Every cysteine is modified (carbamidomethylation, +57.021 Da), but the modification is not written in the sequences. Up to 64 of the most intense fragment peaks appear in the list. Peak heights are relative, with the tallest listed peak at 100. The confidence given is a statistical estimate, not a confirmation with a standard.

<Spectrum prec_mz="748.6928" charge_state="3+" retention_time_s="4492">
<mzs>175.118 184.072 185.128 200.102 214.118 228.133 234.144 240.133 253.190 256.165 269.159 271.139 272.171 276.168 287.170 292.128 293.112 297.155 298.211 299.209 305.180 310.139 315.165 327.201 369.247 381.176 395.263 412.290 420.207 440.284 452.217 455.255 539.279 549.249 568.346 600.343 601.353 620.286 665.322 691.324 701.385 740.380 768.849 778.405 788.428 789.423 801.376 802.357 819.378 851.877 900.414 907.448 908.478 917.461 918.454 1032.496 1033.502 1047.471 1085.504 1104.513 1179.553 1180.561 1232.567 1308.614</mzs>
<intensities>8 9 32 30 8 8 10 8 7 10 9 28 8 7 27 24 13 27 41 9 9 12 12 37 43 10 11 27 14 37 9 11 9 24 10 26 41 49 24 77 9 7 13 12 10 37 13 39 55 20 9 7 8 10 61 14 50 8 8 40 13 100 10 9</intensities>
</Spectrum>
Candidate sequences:
#1 EEKPGAALESGAGEVQAAEDASK (confident, 99%)
PTMs: none; Molecular formula: C92H150N26O39; Calculated monoisotopic mass: 2243.0553 Da; Precursor mass error: +0.5 ppm; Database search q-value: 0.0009; Protein: APC membrane recruitment protein 2 (Amer2, Q8CCJ4); Position in protein: 300-322; Organism: Mus musculus
Fragment matches:
* 234.144 = y2+
* 305.180 = y3+
* 420.207 = y4+
* 549.249 = y5+
* 620.286 = y6+
* 691.324 = y7+
* 819.378 = y8+
* 918.454 = y9+
* 1104.513 = y11+
* 1232.567 = y13+
* 287.170 = y3-H2O+
* 801.376 = y8-H2O+
* 802.357 = y8-NH3+
* 665.322 = b7-H2O+
* 778.405 = b8-H2O+
* 907.448 = b9-H2O+
* 1179.553 = b13-H2O+
* 185.128 = int(AL)
* 200.102 = int(QA)
* 228.133 = int(VQ)
* 256.165 = int(AAL)
* 271.139 = int(QAA)
* 297.155 = int(PGAA)
* 539.279 = int(PGAALE)

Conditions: The sample is from Mus musculus. Experimental condition: material: whole brain; genotype: microglia-specific Grb2 knockout (Cx3cr1-Cre Grb2 fl/fl); health: hydrocephalus. Peptides were produced with trypsin as the protease. Acquisition details: instrument Q Exactive Plus, fragmentation HCD.